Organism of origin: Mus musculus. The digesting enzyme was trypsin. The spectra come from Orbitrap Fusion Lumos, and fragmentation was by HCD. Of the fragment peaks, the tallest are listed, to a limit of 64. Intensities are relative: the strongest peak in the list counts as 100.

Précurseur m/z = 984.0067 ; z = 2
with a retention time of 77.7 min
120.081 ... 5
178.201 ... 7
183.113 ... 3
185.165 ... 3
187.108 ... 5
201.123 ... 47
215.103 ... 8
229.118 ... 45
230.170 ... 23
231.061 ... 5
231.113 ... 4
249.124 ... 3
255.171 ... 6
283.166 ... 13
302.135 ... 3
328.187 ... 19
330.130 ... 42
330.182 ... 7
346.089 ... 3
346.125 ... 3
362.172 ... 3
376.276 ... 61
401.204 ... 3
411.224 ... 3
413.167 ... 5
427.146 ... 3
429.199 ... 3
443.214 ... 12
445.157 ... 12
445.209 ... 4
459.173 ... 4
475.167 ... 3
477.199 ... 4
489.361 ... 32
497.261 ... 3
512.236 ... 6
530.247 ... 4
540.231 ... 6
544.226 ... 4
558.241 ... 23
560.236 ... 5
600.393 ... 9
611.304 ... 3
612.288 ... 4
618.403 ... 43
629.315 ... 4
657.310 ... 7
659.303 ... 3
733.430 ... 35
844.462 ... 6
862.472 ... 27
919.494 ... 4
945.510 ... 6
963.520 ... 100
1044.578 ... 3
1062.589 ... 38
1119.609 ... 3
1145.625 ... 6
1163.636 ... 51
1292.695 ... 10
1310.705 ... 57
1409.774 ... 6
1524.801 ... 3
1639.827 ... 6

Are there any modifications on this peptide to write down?
Yes, report a TMT 6/10/11-plex tag on K15.

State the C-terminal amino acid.
K (lysine).

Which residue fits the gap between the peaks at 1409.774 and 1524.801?
The difference is 115.027, which corresponds to aspartate (D), residue mass 115.027.

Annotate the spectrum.
y1 +K(tmt) at 376.276, y2 +I at 489.361, y3 +E at 618.403, y4 +D at 733.430, y5 +E at 862.472, y6 +T at 963.520, y7 +V at 1062.589, y8 +T at 1163.636, y9 +F at 1310.705, y10 +V at 1409.774, y11 +D at 1524.801, y12 +D at 1639.827, b2 +DL at 229.118, b3 +V at 328.187, b4 +D at 443.214, b5 +D at 558.241, b6 +V at 657.310, y3-H2O at 600.393, y5-H2O at 844.462, y6-H2O at 945.510, y7-H2O at 1044.578, y8-H2O at 1145.625, y9-H2O at 1292.695, b5-H2O at 540.231, a2 at 201.123, a5 at 530.247, a6 at 629.315, int(VD-CO) at 187.108, int(VD) at 215.103, int(DD) at 231.061, int(FT-H2O) at 231.113, int(FT) at 249.124, int(VDD) at 330.130, int(TED) at 346.125, int(DVF) at 362.172, int(VDDV) at 429.199, int(TEDE) at 475.167, int(DDVF) at 477.199, F immonium at 120.081, cleaved tag at 230.170

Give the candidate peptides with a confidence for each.
1. DLVDDVFTVTEDEIK(tmt): confident, 99%